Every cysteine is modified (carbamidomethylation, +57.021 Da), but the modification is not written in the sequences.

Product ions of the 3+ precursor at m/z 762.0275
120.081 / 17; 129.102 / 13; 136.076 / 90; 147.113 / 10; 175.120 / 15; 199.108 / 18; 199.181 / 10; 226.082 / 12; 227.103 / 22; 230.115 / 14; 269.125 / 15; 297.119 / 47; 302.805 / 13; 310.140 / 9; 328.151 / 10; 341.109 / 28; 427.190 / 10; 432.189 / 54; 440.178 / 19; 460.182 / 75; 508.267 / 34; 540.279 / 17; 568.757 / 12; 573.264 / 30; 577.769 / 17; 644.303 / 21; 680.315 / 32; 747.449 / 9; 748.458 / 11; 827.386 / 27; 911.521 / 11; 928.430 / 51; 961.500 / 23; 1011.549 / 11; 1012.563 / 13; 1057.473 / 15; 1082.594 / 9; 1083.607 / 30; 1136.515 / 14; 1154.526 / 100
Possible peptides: {"(-17.03)-QNAYIATQGSLPETFGDFWR": "99%"}
Modifications: cyclisation to pyroglutamate on the N-terminus | Elemental formula: C105H146N26O32 | Matched intensity: 76% | Bonds covered: 12 of 19 | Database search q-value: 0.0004 | Precursor neutral mass: 2283.061 Da
Annotation: [(120.081, "imm F"), (136.076, "imm Y"), (175.120, "y1"), (199.108, "int. PE-CO"), (226.082, "b2"), (227.103, "int. PE"), (230.115, "int. TQ"), (269.125, "a3"), (297.119, "b3"), (310.140, "int. PET-H2O"), (328.151, "int. PET"), (432.189, "a4"), (460.182, "b4"), (508.267, "y3"), (568.757, "y9-H2O^2+"), (573.264, "b5"), (577.769, "y9^2+"), (644.303, "b6"), (680.315, "y5"), (827.386, "y6"), (928.430, "y7"), (1057.473, "y8"), (1136.515, "y9-H2O"), (1154.526, "y9")]

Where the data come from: Species in the dataset: Mus musculus and Rattus norvegicus. The proteins had been digested by trypsin.